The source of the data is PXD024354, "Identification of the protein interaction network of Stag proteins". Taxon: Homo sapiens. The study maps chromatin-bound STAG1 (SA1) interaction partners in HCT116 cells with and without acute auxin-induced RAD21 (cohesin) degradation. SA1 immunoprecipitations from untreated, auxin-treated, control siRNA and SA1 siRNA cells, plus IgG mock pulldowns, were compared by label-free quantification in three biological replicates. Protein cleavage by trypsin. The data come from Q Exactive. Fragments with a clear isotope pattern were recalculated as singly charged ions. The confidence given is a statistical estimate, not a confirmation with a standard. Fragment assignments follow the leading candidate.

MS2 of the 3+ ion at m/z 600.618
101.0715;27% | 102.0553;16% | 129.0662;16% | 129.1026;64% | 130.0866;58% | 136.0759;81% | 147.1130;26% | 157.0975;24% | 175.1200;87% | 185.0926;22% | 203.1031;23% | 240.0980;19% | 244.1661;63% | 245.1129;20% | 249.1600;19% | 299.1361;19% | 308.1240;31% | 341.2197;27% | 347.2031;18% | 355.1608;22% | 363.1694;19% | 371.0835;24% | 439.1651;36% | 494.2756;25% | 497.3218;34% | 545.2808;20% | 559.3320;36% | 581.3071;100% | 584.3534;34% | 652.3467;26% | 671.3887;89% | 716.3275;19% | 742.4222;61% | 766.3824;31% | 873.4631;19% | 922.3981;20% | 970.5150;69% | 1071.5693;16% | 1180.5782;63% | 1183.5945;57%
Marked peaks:
Imm-Q: 101.0715
Imm-Y: 136.0759
y1: 175.1200
b2-H2O: 185.0926
b2: 203.1031
y5: 559.3320
Putative peptide: TTDDTTTDNYIAQGKR
Posterior probability: 60%
Alternatives: none found